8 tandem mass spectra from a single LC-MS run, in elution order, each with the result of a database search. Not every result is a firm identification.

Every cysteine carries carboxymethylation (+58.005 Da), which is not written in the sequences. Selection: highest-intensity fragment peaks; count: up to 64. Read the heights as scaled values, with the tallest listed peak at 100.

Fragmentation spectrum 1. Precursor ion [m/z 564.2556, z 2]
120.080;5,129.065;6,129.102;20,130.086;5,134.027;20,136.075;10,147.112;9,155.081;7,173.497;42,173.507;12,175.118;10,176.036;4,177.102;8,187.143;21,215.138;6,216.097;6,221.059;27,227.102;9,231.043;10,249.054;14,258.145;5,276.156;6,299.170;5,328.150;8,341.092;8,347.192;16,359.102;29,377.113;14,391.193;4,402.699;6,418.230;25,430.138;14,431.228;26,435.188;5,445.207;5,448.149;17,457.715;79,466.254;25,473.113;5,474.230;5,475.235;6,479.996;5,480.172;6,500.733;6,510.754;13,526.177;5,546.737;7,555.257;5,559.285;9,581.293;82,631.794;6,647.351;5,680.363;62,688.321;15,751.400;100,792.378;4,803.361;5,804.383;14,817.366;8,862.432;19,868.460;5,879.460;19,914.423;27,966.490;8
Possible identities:
#1 CSQAVYAAEK (99%)
Ions assigned:
y_1-H2O: 129.102
y_1-NH3: 130.086
a_1: 134.027
immonium Y: 136.075
y_1: 147.112
internal SQ: 216.097
a_2: 221.059
b_2-H2O: 231.043
b_2: 249.054
y_2-H2O: 258.145
y_2: 276.156
internal QAV: 299.170
y_3: 347.192
b_3-H2O: 359.102
b_3: 377.113
y_4: 418.230
b_4-H2O: 430.138
y_8-H2O^2+: 431.228
internal YAAE: 435.188
b_4: 448.149
y_9-NH3^2+: 475.235
y_5: 581.293
y_6: 680.363
y_7: 751.400
y_8-NH3: 862.432
y_8: 879.460
y_9: 966.490

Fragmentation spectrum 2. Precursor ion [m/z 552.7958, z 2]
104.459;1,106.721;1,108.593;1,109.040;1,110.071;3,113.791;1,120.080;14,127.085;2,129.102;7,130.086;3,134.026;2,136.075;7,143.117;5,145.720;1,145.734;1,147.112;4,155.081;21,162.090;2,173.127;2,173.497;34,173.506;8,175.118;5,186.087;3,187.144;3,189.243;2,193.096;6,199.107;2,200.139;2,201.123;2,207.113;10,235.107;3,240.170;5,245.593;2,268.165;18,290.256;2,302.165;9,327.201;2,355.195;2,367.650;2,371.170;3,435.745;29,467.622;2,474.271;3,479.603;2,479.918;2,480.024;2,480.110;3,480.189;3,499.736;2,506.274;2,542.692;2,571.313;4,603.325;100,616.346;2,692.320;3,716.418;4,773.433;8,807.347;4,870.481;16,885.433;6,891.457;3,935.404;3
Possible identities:
#1 FSPGIPAYPR (99%)
Ions assigned:
immonium F: 120.080
internal PG-CO: 127.085
immonium Y: 136.075
internal PG: 155.081
y_1: 175.118
a_2: 207.113
b_2: 235.107
internal PGI: 268.165
y_5^2+: 302.165
internal SPGI: 355.195
b_4-H2O: 371.170
y_8^2+: 435.745
y_4: 506.274
y_5: 603.325
y_7: 773.433
y_8: 870.481

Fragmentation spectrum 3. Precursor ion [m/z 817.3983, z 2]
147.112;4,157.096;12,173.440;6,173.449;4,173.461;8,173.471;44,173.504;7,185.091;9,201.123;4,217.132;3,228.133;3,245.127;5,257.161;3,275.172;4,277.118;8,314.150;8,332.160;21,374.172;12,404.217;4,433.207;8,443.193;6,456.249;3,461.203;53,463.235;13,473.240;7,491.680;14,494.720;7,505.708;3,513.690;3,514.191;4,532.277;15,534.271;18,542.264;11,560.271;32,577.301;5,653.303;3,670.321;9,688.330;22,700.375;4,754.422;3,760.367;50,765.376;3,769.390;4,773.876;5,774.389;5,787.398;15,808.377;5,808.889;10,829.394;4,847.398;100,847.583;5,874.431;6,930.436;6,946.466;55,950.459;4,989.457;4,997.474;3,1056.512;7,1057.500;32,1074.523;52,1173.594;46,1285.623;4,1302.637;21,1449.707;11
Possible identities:
#1 SPFEVQVSPEAGMQK (99%)
Ions assigned:
y_1: 147.112
a_2: 157.096
b_2: 185.091
internal PF-CO: 217.132
internal VQ: 228.133
internal PF: 245.127
y_2-H2O: 257.161
y_2: 275.172
internal FE: 277.118
b_3-H2O: 314.150
b_3: 332.160
internal PFE: 374.172
a_4: 433.207
b_4-H2O: 443.193
b_4: 461.203
y_4: 463.235
internal PFEV: 473.240
a_5: 532.277
y_5: 534.271
b_5-H2O: 542.264
b_5: 560.271
b_6-H2O: 670.321
b_6: 688.330
y_7: 760.367
y_14-NH3^2+: 765.376
b_7-H2O: 769.390
y_14^2+: 773.876
b_7: 787.398
prec-NH3^2+: 808.889
y_8-H2O: 829.394
y_8: 847.398
b_8: 874.431
y_9: 946.466
y_10-H2O: 1056.512
y_10-NH3: 1057.500
y_10: 1074.523
y_11: 1173.594
y_12: 1302.637
y_13: 1449.707

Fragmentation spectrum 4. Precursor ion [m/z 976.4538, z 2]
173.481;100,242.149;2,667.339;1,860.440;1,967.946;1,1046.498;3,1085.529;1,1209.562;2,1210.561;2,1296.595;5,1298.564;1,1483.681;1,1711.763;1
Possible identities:
#1 IQNNWSYGENIDEELK (90%)
Ions assigned:
b_2: 242.149
y_7: 860.440
prec-NH3^2+: 967.946
y_9: 1046.498
y_10: 1209.562
y_10 13C: 1210.561
y_11: 1296.595

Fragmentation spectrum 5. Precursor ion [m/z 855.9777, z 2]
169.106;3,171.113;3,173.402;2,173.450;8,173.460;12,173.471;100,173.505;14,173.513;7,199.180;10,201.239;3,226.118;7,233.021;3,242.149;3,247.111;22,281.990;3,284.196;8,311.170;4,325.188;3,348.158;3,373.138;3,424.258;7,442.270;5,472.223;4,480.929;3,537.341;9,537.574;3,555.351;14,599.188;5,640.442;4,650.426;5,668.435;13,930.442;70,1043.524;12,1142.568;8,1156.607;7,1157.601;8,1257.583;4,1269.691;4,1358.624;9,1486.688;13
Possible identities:
#1 GIISALLLPPETEETK (90%)
Ions assigned:
b_2: 171.113
b_3: 284.196
b_5-H2O: 424.258
b_5: 442.270
b_6-H2O: 537.341
b_6: 555.351
a_7: 640.442
b_7-H2O: 650.426
b_7: 668.435
y_8: 930.442
y_9: 1043.524
y_10: 1156.607
y_10 13C: 1157.601
y_11: 1269.691

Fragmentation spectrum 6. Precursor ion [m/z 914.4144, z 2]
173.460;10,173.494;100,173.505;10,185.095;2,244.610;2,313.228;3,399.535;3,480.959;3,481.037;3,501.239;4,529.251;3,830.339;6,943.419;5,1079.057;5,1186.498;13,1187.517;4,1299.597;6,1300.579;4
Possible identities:
#1 LDNWLNELETYCTR (90%)
Ions assigned:
b_4: 529.251
y_6: 830.339
y_7: 943.419
y_9: 1186.498
y_10: 1299.597

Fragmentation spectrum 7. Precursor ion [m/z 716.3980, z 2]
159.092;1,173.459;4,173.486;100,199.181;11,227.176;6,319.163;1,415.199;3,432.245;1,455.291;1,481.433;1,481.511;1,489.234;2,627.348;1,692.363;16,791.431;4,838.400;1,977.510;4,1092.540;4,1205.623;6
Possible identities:
#1 LLLCEEKIREK (60%)
Ions assigned:
a_2: 199.181
b_2: 227.176
y_8: 1092.540
y_9: 1205.623

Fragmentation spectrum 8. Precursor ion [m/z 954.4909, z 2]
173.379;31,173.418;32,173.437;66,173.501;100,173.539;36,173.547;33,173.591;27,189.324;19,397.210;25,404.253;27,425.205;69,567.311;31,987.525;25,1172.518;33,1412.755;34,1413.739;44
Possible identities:
#1 (-17.03)-QAELAGTADQFILYLGSK (60%)
Ions assigned:
a_4: 397.210
y_4: 404.253
b_4: 425.205
y_5: 567.311
y_13: 1412.755

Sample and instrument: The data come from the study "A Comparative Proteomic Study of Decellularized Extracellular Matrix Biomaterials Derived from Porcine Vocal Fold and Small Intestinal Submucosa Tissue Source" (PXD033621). Sample origin: Sus scrofa. Recorded for this sample: material: vocal fold; treatment: decellularized. Peptides were produced with trypsin as the protease. Data acquired on Orbitrap Fusion.